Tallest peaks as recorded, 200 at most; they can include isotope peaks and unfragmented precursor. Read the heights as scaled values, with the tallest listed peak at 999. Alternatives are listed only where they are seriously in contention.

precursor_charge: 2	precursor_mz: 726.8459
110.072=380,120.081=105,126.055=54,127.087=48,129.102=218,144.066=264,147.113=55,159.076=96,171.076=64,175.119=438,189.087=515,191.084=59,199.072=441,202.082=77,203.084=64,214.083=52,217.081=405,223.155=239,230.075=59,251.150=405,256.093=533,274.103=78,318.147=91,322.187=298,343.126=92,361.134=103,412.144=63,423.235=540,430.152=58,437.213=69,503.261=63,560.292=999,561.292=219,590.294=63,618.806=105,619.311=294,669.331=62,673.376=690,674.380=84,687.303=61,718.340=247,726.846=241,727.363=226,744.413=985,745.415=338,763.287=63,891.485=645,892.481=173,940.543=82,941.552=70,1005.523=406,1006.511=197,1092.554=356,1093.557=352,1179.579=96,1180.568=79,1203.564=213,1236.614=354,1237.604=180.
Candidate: DTGSSNFALHTFR
Probability correct: 99%
Other candidates: -
Mods: none; Error: -1.4 ppm; Backbone bonds with an ion: 12 of 12; Observed mass: 1451.677 Da
Fragment matches: 110.072 (imm H) | 120.081 (imm F) | 159.076 (internal TG) | 175.119 (y1) | 189.087 (a2) | 199.072 (b2-H2O) | 202.082 (internal SN) | 217.081 (b2) | 223.155 (internal LH-CO) | 251.150 (internal LH) | 256.093 (b3-H2O) | 274.103 (b3) | 322.187 (y2) | 343.126 (b4-H2O) | 361.134 (b4) | 423.235 (y3) | 430.152 (b5-H2O) | 503.261 (y8^2+) | 560.292 (y4) | 561.292 (y4 13C) | 590.294 (y10^2+) | 618.806 (y11^2+) | 669.331 (y12^2+) | 673.376 (y5) | 674.380 (y5 13C) | 718.340 (parent-NH3^2+) | 726.846 (parent^2+) | 744.413 (y6) | 745.415 (y6 13C) | 763.287 (b8-NH3) | 891.485 (y7) | 892.481 (y7 13C) | 1005.523 (y8) | 1092.554 (y9) | 1093.557 (y9 13C) | 1179.579 (y10) | 1236.614 (y11)

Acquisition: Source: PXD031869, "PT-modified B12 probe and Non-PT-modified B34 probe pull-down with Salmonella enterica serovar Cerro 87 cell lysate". The sample material stems from Salmonella enterica subsp. enterica serovar Cerro. Digestion enzyme: trypsin. The data come from Q Exactive.